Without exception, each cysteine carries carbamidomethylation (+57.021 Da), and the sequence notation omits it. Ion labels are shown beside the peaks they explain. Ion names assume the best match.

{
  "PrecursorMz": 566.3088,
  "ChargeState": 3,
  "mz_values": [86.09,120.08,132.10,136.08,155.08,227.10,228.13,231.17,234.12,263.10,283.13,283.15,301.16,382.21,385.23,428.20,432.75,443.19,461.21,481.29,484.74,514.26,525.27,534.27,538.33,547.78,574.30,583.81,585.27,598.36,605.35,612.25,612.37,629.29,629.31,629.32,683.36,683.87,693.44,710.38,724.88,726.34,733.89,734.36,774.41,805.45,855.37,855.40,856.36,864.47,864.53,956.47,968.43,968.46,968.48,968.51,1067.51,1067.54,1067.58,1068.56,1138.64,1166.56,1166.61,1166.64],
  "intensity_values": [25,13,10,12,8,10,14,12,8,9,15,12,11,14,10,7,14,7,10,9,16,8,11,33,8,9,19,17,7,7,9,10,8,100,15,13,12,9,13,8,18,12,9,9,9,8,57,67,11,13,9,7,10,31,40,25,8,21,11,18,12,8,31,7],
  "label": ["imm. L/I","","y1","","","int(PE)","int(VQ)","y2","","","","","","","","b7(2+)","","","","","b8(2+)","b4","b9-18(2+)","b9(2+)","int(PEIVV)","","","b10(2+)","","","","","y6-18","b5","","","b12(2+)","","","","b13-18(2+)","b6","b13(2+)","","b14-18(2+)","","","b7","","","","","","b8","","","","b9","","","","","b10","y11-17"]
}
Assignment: RDIEDPEIVVQATVL
Reliability: 0.99
Elemental formula: C74H125N19O26
Monoisotopic mass: 1695.9043 Da
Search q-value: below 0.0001

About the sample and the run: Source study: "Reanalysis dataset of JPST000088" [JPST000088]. This sample is of Homo sapiens origin. The protein sample was treated with trypsin for digestion. The spectra were recorded on TripleTOF 5600.